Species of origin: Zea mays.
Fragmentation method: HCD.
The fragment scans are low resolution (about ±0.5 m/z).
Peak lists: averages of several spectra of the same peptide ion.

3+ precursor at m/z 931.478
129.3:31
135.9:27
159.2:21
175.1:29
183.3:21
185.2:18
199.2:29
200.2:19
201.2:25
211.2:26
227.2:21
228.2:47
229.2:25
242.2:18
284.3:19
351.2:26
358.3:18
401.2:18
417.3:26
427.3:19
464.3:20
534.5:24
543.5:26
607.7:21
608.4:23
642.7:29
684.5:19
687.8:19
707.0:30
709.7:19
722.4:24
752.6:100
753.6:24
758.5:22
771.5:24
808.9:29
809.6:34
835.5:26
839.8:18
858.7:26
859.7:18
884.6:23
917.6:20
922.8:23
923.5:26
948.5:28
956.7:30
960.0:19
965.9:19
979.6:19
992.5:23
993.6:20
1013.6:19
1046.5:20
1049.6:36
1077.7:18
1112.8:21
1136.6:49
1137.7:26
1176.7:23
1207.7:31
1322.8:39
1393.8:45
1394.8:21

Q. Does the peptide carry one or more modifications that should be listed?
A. Reportable modification: yes; carbamidomethylation on C12 and oxidation on M23.

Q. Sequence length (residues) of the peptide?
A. 24 residues in total.

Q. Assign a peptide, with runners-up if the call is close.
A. AVLHIHSVVEEC[+57.0215]EIVELIEEIGM[+15.9949]K (confident)

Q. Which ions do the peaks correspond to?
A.
129.3: y1-H2O
211.2: b4²⁺
284.3: b3
351.2: y3
464.3: y4
534.5: b5
543.5: b10²⁺
687.8: b12²⁺
722.4: y6
752.6: b13²⁺
758.5: b7
808.9: b14²⁺
835.5: y7
858.7: b15²⁺
923.5: b16²⁺
948.5: y8
956.7: b9
979.6: b17²⁺
1077.7: y9
1176.7: y10

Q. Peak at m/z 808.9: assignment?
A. mz=808.9; ion=b14²⁺; description=the first 14 residues (AVLHIHSVVEECEI), charge 2+

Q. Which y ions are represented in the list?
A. y3, y4, y6, y7, y8, y9 and y10.

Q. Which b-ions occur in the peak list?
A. b3, b4, b5, b7, b9, b10, b12, b13, b14, b15, b16 and b17.